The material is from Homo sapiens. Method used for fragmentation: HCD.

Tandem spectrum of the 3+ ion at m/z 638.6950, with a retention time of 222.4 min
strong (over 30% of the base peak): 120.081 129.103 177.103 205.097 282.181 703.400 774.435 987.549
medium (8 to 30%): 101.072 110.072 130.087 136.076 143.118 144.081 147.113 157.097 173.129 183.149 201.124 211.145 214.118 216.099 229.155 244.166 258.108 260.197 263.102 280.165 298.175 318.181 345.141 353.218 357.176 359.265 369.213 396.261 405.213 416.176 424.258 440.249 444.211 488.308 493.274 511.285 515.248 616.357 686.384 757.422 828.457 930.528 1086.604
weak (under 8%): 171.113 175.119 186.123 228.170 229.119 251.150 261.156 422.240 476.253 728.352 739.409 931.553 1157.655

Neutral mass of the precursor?
It is 1913.063 Da, since (m/z − 1.00728) × 3 gives that value.

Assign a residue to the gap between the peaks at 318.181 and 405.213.
The difference is 87.032, which corresponds to serine (S), residue mass 87.032.

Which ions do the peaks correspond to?
147.11 y1 +K, 260.20 y2 +L, 359.27 y3 +V, 488.31 y4 +E, 703.40 y6 +SQ, 774.44 y7 +A, 930.53 y9 +GV, 987.55 y10 +G, 1157.66 y12 +AV, 205.10 b2 +GF, 318.18 b3 +L, 405.21 b4 +S, 686.38 b7 +PLA, 757.42 b8 +A, 828.46 b9 +A, 129.10 y1-H2O, 130.09 y1-NH3, 739.41 b8-H2O, 177.10 a2, 143.12 internal-AV-CO, 157.10 internal-VG, 171.11 internal-AV, 173.13 internal-LS-CO, 183.15 internal-PL-CO, 201.12 internal-LS, 211.15 internal-PL, 214.12 internal-AAA, 216.10 internal-SQ, 229.12 internal-EV, 258.11 internal-QE, 280.17 internal-LSP-H2O, 282.18 internal-PLA, 298.18 internal-LSP, 345.14 internal-SQE, 353.22 internal-PLAA, 357.18 internal-QEV, 369.21 internal-SPLA, 416.18 internal-ASQE, 424.26 internal-PLAAA, 444.21 internal-SQEV, 101.07 immonium Q, 120.08 immonium F

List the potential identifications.
GFLSPLAAAVGGVASQEVLK (prob. 99%)

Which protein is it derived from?
Ubiquitin-like modifier-activating enzyme 6 (UBA6, A0AVT1), residues 385 to 404.

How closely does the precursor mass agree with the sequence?
The calculated m/z comes out at 638.6947, for an error of +0.5 ppm.

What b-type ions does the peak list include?
b2, b3, b4, b7, b8 and b9.